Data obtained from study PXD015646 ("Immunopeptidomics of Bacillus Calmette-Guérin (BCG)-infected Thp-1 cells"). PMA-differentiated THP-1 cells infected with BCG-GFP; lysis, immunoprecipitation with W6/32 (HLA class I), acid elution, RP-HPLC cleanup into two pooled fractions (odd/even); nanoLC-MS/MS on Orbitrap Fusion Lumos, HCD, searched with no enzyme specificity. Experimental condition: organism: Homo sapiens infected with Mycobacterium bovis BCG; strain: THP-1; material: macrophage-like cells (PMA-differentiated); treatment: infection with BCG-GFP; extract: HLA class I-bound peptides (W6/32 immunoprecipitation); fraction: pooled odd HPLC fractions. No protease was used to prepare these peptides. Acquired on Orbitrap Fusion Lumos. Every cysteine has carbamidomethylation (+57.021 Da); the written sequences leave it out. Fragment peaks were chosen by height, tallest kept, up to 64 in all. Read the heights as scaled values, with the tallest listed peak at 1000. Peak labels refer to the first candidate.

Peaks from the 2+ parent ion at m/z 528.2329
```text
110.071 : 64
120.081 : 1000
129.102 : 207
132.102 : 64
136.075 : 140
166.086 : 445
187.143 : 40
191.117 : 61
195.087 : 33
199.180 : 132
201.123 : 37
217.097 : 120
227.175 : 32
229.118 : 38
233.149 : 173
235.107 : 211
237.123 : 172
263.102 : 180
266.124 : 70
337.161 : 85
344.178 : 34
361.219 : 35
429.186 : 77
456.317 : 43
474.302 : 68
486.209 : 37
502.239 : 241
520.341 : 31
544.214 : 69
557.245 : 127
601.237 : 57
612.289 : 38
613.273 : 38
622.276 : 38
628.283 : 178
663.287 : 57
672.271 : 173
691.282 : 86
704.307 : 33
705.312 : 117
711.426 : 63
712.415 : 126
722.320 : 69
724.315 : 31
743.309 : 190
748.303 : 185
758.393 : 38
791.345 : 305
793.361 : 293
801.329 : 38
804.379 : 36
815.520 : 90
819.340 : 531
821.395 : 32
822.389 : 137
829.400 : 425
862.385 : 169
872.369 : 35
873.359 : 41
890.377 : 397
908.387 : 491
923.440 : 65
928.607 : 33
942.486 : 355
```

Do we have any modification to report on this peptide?
None.

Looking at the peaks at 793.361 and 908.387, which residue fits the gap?
The residue matching the gap of 115.026 is aspartate (D), residue mass 115.027.

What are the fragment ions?
166.086 is y1 +F, 237.123 is y2 +A, 502.239 is y5 +HGA, 793.361 is y7 +YQ, 908.387 is y8 +D, 263.102 is b2 +FD, 691.282 is b5 +YQH, 748.303 is b6 +G, 819.340 is b7 +A, 890.377 is b8 +A, 613.273 is y6-NH3, 801.329 is b7-H2O, 872.369 is b8-H2O, 235.107 is a2, 663.287 is a5, 791.345 is a7, 862.385 is a8, 195.087 is int. HG, 266.124 is int. QH, 337.161 is int. HGAA, 429.186 is int. YQH, 486.209 is int. YQHG, 544.214 is int. DYQH, 110.071 is imm H, 120.081 is imm F, 136.075 is imm Y

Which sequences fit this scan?
FDYQHGAAF
Confidence in the match: very strong, 99%
Other contenders: none

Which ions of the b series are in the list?
b2, b5, b6, b7 and b8.

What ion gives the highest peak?
m/z 120.081, ion imm F, the immonium ion of phenylalanine.